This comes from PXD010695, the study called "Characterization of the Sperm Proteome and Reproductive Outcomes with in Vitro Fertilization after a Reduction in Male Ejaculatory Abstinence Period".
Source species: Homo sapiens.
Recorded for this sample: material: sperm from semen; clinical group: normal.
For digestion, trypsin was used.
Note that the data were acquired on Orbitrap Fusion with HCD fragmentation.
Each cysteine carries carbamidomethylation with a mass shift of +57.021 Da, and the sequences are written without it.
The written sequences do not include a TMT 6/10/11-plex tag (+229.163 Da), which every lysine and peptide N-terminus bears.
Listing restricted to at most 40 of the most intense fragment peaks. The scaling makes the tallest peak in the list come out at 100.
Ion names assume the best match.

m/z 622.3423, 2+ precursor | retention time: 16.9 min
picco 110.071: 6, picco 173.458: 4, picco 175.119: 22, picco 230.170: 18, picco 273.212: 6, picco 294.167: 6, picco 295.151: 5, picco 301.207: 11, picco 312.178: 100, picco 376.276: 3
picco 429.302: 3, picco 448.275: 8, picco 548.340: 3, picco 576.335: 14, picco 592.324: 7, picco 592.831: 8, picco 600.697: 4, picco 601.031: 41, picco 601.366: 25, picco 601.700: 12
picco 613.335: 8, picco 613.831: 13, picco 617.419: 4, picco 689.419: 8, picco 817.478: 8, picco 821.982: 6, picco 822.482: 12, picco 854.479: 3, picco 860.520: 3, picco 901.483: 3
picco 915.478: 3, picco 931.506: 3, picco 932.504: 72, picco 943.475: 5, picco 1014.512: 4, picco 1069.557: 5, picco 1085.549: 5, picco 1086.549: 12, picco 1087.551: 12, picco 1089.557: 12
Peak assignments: 110.071 imm H, 175.119 y1, 230.170 cleaved tag, 273.212 a1, 294.167 y2-18, 295.151 y2-17, 301.207 b1, 312.178 y2, 448.275 b2, 548.340 a3, 576.335 b3, 613.335 prec-18^2, 613.831 prec-17^2, 689.419 b4, 817.478 b5, 915.478 b6-17, 932.504 b6, 943.475 y7, 1069.557 b7
Putative peptide: AFQLQDHR (secure)
Mods: only the fixed ones; Backbone bonds with an ion: 7 of 7; Source protein: Serine/threonine-protein phosphatase with EF-hands 1 (PPEF1, O14829); Residues: 491-498; Precursor neutral mass: 1242.670 Da; Residues whose order the peaks leave open: none